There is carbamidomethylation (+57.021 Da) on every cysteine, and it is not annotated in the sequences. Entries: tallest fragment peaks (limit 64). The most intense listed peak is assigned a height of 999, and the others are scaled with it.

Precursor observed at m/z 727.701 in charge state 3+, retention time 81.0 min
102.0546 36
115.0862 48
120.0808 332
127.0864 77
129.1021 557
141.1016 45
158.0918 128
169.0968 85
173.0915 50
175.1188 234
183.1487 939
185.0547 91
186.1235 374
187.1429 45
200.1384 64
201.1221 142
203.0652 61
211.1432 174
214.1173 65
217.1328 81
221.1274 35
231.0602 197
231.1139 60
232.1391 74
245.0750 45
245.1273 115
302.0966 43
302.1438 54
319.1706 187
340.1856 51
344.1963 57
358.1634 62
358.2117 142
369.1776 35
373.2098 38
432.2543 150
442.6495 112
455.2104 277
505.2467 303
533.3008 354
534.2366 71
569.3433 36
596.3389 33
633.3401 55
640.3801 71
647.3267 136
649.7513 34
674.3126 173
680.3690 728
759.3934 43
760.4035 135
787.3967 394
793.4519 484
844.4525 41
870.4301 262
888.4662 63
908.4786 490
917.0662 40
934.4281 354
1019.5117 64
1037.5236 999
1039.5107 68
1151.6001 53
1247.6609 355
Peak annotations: 175.1188 y1 +R; 232.1391 y2 +G; 319.1706 y3 +S; 432.2543 y4 +I; 533.3008 y5 +T; 680.3690 y6 +F; 793.4519 y7 +I; 908.4786 y8 +D; 1037.5236 y9 +E; 1247.6609 y11 +PI; 231.0602 b2 +DD; 302.0966 b3 +A; 674.3126 b6 +KPF; 787.3967 b7 +L; 934.4281 b8 +M[Oxidation]; 158.0918 y1-NH3; 302.1438 y3-NH3; 1019.5117 y9-H2O; 870.4301 b8-CH4SO; 203.0652 a2; 183.1487 PI-CO internal; 200.1384 AK internal; 201.1221 IS internal; 211.1432 PI internal; 217.1328 PF-CO internal; 245.0750 ED internal; 245.1273 PF internal; 340.1856 PIE internal; 358.2117 PFL internal; 455.2104 PIED internal; 505.2467 PFLM[Oxidation] internal; 102.0546 immonium E; 120.0808 immonium F
Leading candidate: DDAKPFLM[Oxidation]PIEDIFTISGR
How sure: almost certain, 98%
Also possible: n/a
Molecular formula: C98H153N23O31S
Share of listed intensity explained: 76%
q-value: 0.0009
Order taken from the database: K4-F6, P9-I10

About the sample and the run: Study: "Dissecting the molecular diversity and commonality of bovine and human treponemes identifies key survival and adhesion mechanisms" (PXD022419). The digesting enzyme was trypsin. Analysis was carried out on Q Exactive.